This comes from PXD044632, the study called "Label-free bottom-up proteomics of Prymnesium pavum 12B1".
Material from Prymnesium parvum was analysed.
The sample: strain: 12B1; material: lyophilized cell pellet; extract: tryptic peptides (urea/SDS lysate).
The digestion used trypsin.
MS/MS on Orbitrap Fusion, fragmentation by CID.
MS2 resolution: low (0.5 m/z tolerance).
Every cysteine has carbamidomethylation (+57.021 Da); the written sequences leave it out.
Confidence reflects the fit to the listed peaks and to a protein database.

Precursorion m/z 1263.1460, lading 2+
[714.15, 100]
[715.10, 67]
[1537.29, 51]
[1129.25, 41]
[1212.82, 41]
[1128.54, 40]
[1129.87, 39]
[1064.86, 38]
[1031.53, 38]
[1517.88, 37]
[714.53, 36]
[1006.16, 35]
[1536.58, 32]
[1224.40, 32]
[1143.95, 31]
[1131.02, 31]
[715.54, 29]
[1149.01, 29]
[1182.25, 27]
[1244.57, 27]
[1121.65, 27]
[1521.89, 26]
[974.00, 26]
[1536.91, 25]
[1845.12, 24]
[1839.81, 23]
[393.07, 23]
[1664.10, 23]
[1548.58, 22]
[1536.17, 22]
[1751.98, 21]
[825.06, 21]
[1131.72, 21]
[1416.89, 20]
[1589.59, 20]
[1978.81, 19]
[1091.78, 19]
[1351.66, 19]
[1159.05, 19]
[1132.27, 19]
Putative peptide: SPVITLNHAASPLDTTSASPYVQR (fairly high, 90%)
Formula: C110H177N31O37
Monoisotopic mass: 2524.2922 Da
Matched intensity: 18%
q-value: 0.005
Protein's organism: Prymnesium parvum
Stretches of unproven order: S1-V3, T5-H8, P12-L13, T16-R24
Fragment assignments:
  1064.86 y20++
  1091.78 b11+
  1121.65 y21++
  1224.40 y11+
  1416.89 b14+
  1517.88 b15+
  1521.89 y14+
  1664.10 y16+